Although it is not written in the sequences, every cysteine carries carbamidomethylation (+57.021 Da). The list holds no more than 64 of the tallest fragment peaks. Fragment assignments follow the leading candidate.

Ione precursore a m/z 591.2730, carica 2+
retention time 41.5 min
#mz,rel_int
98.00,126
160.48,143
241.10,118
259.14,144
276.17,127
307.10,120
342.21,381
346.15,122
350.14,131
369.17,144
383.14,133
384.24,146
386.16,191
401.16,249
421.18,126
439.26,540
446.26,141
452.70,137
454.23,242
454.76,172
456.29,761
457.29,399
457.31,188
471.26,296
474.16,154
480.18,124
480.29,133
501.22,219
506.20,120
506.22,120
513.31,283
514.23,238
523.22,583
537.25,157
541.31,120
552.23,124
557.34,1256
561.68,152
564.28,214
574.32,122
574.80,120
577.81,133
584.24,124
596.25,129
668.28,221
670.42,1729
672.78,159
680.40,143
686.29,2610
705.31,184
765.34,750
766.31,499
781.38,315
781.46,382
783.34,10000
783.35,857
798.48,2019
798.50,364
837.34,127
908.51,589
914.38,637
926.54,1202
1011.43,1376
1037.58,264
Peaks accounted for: 259.14 -> y2-NH3; 276.17 -> y2; 506.22 -> y8++; 523.22 -> y4; 668.28 -> y5-H2O; 686.29 -> y5; 765.34 -> y6-H2O; 783.35 -> y6; 914.38 -> y7; 1011.43 -> y8
Top candidate: GIPMPYSCTR, 0.99
Modifications: only the fixed ones | Elemental formula: C50H80N14O15S2 | Calculated monoisotopic mass: 1180.5369 Da | Matched intensity: 22% | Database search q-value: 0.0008 | Neutral mass: 1180.531 Da

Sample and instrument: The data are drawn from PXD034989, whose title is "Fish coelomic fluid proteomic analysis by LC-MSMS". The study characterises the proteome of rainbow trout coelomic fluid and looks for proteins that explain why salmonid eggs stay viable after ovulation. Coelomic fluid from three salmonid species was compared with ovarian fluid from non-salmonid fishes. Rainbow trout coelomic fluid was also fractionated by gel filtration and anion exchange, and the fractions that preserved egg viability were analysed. Enzymatic digestion was performed using trypsin. Instrument = timsTOF Pro.